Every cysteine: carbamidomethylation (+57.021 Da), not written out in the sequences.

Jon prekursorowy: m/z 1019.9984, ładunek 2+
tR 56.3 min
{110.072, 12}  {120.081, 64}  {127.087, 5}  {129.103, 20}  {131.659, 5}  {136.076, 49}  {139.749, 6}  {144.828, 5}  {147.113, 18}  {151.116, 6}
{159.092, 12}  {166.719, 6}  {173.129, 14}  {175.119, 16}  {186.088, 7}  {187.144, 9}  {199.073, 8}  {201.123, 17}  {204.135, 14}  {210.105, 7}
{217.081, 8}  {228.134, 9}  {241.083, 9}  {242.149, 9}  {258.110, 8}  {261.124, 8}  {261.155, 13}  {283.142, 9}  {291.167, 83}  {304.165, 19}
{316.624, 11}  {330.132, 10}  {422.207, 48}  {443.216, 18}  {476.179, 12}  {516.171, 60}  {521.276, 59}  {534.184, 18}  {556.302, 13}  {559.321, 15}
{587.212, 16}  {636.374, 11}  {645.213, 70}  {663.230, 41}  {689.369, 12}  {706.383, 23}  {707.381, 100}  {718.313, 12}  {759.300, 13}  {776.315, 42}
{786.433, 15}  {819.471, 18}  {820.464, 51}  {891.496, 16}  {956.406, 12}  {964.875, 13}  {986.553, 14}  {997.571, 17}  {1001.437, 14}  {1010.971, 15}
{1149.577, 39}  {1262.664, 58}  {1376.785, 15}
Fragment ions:
- 147.113: y1 +K
- 204.135: y2 +G
- 291.167: y3 +S
- 422.207: y4 +M
- 521.276: y5 +V
- 707.381: y7 +SV
- 820.464: y8 +I
- 891.496: y9 +A
- 1149.577: y11 +EE
- 1262.664: y12 +L
- 129.103: y1-H2O
- 689.369: y7-H2O
- 330.132: internal EEA
- 443.216: internal LEEA
- 136.076: imm(Y)
Sequences that fit: {"(+42.01)-QYNSEILEEAISVVMSGK": "90%"}
Mods: acetylation on the N-terminus; Precursor mass error: -5.2 ppm; Share of listed intensity explained: 43%; Precursor neutral mass: 2037.982 Da; Order not fixed by the main ion series: Q1-I6, S12-V13

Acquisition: The sample was obtained from Homo sapiens. The protease here was trypsin. Fragmentation used: HCD.